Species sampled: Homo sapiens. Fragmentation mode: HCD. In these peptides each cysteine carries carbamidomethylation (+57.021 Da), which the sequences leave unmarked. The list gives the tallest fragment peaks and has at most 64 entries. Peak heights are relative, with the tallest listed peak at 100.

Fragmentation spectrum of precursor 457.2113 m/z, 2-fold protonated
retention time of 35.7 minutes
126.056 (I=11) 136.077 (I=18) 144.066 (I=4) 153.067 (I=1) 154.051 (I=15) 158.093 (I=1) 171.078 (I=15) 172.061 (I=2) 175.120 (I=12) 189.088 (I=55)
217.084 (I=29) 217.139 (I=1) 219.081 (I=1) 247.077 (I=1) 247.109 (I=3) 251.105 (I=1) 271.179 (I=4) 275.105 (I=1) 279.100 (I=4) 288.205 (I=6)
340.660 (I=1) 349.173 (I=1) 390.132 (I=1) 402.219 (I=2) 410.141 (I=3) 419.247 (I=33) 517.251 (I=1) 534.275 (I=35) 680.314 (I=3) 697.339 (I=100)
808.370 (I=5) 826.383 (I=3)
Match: SEYDMLR (99%)
PTMs: none
Formula: C38H60N10O14S
Calculated mass: 912.4011 Da
Precursor mass error: +7.6 ppm
Backbone bonds with an ion: 6 of 6
Protein match: Transcription initiation factor TFIID subunit 7-like (TAF7L, Q5H9L4)
Location: 316-322
Taxon: Homo sapiens
Observed mass: 912.408 Da
Residues whose order the peaks leave open: none
Peaks accounted for:
| m/z | ion |
|---|---|
| 136.077 | Y immonium |
| 158.093 | y1-NH3 |
| 175.120 | y1 |
| 189.088 | a2 |
| 217.084 | b2 |
| 219.081 | int. DM-CO |
| 247.077 | int. DM |
| 251.105 | int. YD-CO |
| 271.179 | y2-NH3 |
| 279.100 | int. YD |
| 288.205 | y2 |
| 340.660 | y5-NH3++ |
| 349.173 | y5++ |
| 402.219 | y3-NH3 |
| 410.141 | int. YDM |
| 419.247 | y3 |
| 517.251 | y4-NH3 |
| 534.275 | y4 |
| 680.314 | y5-NH3 |
| 697.339 | y5 |
| 808.370 | y6-H2O |
| 826.383 | y6 |